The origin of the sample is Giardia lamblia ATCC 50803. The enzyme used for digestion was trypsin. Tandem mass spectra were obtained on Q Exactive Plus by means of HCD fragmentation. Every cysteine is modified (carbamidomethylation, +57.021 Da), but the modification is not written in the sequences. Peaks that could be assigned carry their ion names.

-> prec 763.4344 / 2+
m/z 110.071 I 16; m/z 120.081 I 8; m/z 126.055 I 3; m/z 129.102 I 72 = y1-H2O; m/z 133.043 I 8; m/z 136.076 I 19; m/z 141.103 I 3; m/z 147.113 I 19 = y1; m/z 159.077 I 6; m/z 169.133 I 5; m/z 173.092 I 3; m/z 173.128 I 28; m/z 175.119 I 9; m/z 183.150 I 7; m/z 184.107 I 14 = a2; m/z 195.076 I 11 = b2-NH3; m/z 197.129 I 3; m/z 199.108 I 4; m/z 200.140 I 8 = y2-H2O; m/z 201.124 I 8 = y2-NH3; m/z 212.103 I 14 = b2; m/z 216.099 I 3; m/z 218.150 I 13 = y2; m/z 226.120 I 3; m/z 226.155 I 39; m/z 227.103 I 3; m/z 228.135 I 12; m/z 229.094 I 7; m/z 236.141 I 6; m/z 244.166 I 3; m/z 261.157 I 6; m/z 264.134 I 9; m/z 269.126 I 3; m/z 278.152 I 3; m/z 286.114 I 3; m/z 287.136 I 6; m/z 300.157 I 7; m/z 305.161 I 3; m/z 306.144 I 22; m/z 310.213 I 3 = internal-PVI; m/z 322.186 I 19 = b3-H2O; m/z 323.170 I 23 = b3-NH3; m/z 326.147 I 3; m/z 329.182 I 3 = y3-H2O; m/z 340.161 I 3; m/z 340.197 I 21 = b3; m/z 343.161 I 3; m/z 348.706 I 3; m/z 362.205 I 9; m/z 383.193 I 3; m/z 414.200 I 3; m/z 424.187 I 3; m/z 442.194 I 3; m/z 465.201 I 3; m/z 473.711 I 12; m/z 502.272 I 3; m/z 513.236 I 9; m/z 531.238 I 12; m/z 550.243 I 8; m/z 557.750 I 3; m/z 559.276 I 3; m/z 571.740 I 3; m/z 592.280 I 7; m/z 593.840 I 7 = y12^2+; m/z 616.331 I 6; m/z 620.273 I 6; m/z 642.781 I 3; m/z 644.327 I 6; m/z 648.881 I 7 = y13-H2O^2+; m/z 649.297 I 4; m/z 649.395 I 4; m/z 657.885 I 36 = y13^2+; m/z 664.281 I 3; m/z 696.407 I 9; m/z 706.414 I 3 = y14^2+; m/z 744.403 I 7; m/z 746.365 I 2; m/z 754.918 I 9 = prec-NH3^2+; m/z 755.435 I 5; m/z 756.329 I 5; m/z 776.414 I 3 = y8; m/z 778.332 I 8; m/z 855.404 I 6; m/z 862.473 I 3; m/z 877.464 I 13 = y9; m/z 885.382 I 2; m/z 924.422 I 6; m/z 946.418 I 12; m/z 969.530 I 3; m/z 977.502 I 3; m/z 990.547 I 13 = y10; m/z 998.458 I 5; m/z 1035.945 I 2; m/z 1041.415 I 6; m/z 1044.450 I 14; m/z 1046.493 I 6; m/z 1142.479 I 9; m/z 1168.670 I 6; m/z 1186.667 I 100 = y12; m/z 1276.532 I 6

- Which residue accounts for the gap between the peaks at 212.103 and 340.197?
  The difference is 128.094, which corresponds to lysine (K), residue mass 128.095.

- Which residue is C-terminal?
  The residue is lysine (K).

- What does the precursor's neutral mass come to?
  It comes to 1524.854 Da, via (m/z − 1.00728) × 2.

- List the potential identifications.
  {"NPKPVITTGSIAEAK": "very high"}

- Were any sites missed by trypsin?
  No site was missed.